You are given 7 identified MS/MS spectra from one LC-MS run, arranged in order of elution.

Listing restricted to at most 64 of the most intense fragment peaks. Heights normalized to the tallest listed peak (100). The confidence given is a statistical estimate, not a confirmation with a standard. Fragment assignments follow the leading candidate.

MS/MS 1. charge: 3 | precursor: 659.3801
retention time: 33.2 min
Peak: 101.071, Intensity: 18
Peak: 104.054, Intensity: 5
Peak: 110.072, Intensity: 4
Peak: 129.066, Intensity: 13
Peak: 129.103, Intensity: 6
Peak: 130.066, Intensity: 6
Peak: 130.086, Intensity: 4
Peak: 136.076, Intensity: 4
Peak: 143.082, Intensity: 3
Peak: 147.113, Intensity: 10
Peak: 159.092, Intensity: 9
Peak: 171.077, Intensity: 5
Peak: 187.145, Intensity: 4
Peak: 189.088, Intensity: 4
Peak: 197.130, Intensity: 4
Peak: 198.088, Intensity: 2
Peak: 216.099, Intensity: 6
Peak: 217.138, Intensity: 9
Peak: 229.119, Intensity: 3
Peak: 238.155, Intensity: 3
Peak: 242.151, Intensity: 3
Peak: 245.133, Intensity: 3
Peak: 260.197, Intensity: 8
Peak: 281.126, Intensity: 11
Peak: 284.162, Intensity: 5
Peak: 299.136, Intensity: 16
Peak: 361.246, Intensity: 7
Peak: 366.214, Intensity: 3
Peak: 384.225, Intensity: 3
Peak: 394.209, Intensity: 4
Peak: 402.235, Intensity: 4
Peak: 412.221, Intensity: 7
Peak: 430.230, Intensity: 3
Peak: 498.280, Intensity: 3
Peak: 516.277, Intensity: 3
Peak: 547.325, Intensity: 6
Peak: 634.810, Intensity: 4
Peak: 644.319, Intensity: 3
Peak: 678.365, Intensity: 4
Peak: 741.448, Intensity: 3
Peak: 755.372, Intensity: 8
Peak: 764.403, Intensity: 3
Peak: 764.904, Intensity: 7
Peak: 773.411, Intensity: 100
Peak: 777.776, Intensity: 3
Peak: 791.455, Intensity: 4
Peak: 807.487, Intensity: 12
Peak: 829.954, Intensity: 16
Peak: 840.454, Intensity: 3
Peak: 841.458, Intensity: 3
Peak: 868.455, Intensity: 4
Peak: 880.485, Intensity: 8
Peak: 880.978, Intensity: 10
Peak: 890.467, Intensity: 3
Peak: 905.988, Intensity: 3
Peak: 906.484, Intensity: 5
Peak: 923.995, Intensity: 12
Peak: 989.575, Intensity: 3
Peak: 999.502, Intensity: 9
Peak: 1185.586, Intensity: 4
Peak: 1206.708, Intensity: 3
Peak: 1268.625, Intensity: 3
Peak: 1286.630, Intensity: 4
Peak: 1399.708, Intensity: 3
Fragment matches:
ion	m/z
y4+	498.280
y7+ +PLV	807.487
y11+	1206.708
b2+ +MI	245.133
b9+	841.458
a2+	217.138
immonium Q	101.071
immonium M	104.054
immonium H	110.072
Proposed sequence: MILGGQAVASQLPLVSHVR
Posterior probability: 0.90
Share of listed intensity explained: 13%

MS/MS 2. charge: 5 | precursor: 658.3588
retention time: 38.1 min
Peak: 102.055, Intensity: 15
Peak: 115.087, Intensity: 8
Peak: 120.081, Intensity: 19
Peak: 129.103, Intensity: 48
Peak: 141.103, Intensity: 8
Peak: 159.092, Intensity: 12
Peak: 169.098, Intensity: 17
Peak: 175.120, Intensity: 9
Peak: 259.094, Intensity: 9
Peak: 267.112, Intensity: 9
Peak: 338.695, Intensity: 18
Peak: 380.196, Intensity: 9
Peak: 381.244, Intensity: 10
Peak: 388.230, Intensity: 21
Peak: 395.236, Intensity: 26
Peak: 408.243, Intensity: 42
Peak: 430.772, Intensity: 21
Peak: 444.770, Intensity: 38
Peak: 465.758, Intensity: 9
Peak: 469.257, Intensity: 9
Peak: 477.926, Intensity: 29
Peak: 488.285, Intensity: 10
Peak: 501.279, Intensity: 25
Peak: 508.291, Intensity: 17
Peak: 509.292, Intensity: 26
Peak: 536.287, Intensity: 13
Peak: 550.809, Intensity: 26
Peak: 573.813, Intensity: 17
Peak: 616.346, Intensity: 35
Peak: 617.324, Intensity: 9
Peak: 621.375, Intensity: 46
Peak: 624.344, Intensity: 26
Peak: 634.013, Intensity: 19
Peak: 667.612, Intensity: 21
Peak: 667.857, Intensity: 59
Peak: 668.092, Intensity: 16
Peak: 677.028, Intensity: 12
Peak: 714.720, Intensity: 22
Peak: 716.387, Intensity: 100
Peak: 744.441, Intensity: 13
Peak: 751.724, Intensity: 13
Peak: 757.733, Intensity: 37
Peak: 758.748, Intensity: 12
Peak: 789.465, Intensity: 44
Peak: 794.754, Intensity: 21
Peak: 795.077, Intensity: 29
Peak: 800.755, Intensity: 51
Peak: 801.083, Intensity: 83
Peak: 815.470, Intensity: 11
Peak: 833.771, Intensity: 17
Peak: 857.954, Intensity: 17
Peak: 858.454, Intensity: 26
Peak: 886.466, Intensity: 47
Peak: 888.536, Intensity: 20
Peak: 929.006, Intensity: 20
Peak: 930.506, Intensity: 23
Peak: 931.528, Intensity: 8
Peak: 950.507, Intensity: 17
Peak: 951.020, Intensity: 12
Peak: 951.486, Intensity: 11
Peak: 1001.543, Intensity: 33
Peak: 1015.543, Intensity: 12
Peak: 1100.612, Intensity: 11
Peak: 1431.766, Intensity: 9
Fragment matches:
ion	m/z
y1+ +R	175.120
y4+ +EAL	488.285
y5+ +Q	616.346
y6+ +K	744.441
y7+ +A	815.470
y7++	408.243
y8+ +D	930.506
y8++	465.758
y9+ +A	1001.543
y9++	501.279
y10+ +V	1100.612
y10++	550.809
y11++ +F	624.344
y12++ +S	667.857
y13+ +P	1431.766
y13++	716.387
y13+++	477.926
y15++ +PW	857.954
y16++ +G	886.466
y17++ +K	950.507
y17+++	634.013
y18+++ +E	677.028
y19+++ +L	714.720
y20+++ +E	757.733
y21+++ +E	800.755
y22+++ +V	833.771
b4+	508.291
b5+ +I	621.375
b7+ +PA	789.465
b7++	395.236
b8+ +V	888.536
b8++	444.770
b9++ +E	509.292
b10++ +E	573.813
b16++	929.006
PA-CO internal	141.103
PA internal	169.098
EE internal	259.094
HE internal	267.112
HEI internal	380.196
KGPW internal	469.257
immonium E	102.055
immonium F	120.081
immonium W	159.092
y21+++ iso1	801.083
y15++ iso1	858.454
Proposed sequence: IKHEIPAVEELEKGPWPSFVADAKQEALR
Posterior probability: 0.99
Share of listed intensity explained: 80%

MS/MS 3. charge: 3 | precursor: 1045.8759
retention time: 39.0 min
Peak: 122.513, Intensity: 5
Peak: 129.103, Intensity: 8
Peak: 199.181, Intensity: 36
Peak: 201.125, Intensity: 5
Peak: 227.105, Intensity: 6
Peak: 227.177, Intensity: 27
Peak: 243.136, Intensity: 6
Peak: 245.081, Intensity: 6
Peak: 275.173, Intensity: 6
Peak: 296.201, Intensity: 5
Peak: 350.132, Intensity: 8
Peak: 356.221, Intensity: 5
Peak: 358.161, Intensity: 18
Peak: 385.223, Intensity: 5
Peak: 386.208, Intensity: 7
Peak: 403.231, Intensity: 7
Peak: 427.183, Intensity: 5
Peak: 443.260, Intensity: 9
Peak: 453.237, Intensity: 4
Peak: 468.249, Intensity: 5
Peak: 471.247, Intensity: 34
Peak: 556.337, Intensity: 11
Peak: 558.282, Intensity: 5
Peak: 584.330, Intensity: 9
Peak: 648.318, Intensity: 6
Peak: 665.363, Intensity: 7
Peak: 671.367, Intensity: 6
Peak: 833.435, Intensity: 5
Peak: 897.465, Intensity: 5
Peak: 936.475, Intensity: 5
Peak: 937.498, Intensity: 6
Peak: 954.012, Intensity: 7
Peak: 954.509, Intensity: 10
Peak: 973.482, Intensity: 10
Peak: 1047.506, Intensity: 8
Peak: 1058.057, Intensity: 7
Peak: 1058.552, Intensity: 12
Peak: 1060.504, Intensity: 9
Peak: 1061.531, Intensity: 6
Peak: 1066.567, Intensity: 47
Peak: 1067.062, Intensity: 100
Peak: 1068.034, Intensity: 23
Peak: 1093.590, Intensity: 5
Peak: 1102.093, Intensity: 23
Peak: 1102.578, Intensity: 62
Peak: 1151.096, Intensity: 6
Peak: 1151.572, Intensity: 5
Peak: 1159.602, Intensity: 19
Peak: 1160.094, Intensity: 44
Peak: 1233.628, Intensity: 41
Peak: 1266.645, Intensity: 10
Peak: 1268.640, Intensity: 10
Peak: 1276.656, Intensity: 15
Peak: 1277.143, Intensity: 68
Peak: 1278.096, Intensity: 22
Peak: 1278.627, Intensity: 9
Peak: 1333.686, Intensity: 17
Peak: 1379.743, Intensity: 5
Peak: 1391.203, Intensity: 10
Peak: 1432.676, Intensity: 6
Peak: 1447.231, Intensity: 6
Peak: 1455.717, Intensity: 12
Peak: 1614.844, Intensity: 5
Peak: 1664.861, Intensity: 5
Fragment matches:
ion	m/z
y2+ +QK	275.173
y3+ +Q	403.231
y5+ +YV	665.363
y7+ +RD	936.475
y14+	1664.861
y18++	1066.567
y19++ +A	1102.093
y20++ +D	1159.602
y22++ +SF	1276.656
b2+ +LL	227.177
b3+ +E	356.221
b4+ +D	471.247
b5+ +L	584.330
b6+ +S	671.367
y1-H2O+	129.103
y3-H2O+	385.223
y3-NH3+	386.208
y4-NH3++	243.136
y18-NH3++	1058.057
y20-NH3++	1151.096
b4-H2O+	453.237
a2+	199.181
a5+	556.337
LED internal	358.161
PELQ internal	468.249
y18-NH3++ iso1	1058.552
y18++ iso1	1067.062
y20++ iso1	1160.094
Proposed sequence: LLEDLSFDAPELQGQTITIDRDYVQQK
Posterior probability: 0.99
Share of listed intensity explained: 52%

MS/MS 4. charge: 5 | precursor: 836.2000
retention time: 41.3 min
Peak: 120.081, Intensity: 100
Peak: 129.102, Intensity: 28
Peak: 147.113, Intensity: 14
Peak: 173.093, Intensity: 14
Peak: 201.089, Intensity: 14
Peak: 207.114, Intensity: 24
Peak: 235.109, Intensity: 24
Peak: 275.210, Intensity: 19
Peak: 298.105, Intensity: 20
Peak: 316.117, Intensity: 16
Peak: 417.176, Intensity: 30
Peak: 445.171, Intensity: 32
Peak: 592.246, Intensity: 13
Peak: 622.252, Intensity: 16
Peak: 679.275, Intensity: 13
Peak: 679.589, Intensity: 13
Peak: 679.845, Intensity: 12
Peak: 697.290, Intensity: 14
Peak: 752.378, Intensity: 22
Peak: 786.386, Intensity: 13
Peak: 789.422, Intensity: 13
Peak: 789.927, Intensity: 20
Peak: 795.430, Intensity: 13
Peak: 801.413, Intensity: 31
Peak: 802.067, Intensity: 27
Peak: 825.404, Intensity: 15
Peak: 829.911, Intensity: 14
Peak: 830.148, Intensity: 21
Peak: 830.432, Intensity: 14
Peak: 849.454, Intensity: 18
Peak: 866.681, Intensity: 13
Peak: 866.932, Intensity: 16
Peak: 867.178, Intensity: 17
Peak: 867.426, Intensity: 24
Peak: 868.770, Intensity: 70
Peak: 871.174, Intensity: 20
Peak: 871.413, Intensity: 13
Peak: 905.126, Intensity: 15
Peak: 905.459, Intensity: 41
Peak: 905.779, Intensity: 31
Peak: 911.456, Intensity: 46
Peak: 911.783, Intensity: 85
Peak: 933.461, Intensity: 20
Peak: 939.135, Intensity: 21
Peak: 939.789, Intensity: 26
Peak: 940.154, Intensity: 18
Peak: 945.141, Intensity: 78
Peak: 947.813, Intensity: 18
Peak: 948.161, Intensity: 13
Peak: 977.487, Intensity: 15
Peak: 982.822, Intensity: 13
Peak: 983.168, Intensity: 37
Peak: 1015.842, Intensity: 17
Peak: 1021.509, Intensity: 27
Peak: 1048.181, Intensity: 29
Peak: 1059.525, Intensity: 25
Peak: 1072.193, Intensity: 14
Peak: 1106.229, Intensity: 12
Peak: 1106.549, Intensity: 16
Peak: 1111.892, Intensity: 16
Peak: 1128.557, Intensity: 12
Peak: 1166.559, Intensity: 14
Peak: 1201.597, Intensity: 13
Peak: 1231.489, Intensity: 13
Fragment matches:
ion	m/z
y1+ +K	147.113
y2+ +K	275.210
y6+	795.430
y13++	789.422
y19+++	752.378
y20++ +F	1201.597
y20+++	801.413
y22+++ +TT	868.770
y23+++ +Q	911.456
y24+++ +T	945.141
y25+++ +L	982.822
y29+++	1111.892
b2+ +EA	201.089
b3+ +D	316.117
b6+ +FFS	697.290
b11+	1231.489
y1-H2O+	129.102
b3-H2O+	298.105
b4-H2O+	445.171
b5-H2O+	592.246
b6-H2O+	679.275
a2+	173.093
immonium F	120.081
y13++ iso1	789.927
y23+++ iso1	911.783
Proposed sequence: EADFFSFGTNDLTQTTFGFSRDDAEGKFLHEYVEKK
Posterior probability: 0.90
Share of listed intensity explained: 49%

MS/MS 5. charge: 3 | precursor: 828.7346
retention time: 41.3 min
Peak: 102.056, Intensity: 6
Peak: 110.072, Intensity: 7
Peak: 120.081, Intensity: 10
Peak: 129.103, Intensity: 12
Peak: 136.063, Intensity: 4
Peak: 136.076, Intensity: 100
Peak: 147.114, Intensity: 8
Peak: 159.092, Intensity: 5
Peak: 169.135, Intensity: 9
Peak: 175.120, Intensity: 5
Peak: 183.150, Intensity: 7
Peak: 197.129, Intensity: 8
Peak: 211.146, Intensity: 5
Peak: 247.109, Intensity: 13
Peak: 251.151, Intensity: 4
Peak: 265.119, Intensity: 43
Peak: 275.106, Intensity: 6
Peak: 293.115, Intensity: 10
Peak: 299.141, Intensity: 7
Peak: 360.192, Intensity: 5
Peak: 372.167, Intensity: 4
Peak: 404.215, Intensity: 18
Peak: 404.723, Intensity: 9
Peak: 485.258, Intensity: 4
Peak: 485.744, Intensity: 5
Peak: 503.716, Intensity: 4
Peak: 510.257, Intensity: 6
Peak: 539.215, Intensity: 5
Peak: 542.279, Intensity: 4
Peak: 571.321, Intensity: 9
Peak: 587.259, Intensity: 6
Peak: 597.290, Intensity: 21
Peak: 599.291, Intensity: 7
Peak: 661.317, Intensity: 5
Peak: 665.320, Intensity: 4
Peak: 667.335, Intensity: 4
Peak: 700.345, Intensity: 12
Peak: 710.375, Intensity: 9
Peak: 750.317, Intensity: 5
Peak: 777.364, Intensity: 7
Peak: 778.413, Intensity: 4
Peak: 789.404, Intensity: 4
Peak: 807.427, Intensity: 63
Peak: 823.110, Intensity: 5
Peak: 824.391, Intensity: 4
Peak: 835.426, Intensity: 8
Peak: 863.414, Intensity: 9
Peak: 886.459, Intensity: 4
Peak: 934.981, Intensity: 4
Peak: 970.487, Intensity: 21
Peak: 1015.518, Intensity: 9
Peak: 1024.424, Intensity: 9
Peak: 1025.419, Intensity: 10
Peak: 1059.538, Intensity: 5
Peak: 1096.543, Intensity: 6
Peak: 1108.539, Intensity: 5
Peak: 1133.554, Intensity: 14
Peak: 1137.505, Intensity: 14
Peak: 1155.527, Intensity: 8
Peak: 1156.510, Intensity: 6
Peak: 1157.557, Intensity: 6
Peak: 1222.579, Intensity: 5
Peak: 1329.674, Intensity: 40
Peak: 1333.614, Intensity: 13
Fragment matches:
ion	m/z
y1+ +K	147.114
y4+ +SFE	510.257
y5+ +S	597.290
y6+ +I	710.375
y7+ +P	807.427
y7++	404.215
y8+ +Y	970.487
y8++	485.744
y9+ +Y	1133.554
y11+ +PV	1329.674
y18++	1096.543
b2+ +EY	293.115
y1-H2O+	129.103
b2-H2O+	275.106
b4-H2O+	539.215
b8-H2O+	1024.424
b9-H2O+	1137.505
b11-H2O+	1333.614
a1+	102.056
a2+	265.119
PV-CO internal	169.135
IP-CO internal	183.150
PV internal	197.129
IP internal	211.146
HI internal	251.151
PVY internal	360.192
SFH internal	372.167
PISSFE internal	661.317
immonium H	110.072
immonium F	120.081
immonium Y	136.076
b8-H2O+ iso1	1025.419
Proposed sequence: EYYTNSFHIPVYYPISSFEK
Posterior probability: 0.90
Share of listed intensity explained: 72%

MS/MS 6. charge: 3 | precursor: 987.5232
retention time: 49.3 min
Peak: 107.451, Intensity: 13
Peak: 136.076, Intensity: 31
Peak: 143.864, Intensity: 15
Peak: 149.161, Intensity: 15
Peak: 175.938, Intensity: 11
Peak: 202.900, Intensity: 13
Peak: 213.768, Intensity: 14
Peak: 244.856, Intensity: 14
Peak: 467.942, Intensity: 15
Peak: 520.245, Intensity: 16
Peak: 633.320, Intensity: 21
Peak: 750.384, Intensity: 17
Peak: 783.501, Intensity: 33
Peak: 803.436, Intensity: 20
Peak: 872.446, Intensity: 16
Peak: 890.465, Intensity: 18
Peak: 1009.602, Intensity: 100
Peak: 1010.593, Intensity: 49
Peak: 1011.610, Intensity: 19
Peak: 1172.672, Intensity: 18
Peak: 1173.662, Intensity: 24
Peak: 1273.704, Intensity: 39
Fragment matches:
ion	m/z
y7+	783.501
y9+ +PE	1009.602
y10+ +Y	1172.672
y11+ +T	1273.704
b5+	520.245
b6+ +L	633.320
b8+ +GL	803.436
b9+ +S	890.465
b9-H2O+	872.446
immonium Y	136.076
Proposed sequence: LDGSFLGLSPNLSTDAVTYPEPVIVDLK
Posterior probability: 0.90
Share of listed intensity explained: 59%

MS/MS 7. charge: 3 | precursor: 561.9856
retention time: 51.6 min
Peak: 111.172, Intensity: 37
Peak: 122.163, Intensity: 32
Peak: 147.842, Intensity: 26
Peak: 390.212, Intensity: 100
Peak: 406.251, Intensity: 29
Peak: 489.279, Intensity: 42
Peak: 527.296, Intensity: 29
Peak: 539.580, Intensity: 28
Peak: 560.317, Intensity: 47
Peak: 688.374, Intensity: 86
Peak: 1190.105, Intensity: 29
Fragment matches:
ion	m/z
y4+	390.212
y5+ +V	489.279
y6+ +A	560.317
y8+ +GA	688.374
Proposed sequence: ILEELADVLGAAVGASR
Posterior probability: 0.90
Share of listed intensity explained: 57%

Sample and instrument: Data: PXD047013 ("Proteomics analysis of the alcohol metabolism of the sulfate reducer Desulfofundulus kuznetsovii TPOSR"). The sample was obtained from Desulfofundulus sp. TPOSR. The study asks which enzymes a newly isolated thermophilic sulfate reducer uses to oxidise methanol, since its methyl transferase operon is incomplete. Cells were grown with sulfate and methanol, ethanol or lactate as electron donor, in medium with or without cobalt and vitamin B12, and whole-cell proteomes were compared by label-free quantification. Proteins were digested with trypsin. Spectra from Orbitrap Exploris 480, fragmentation method HCD.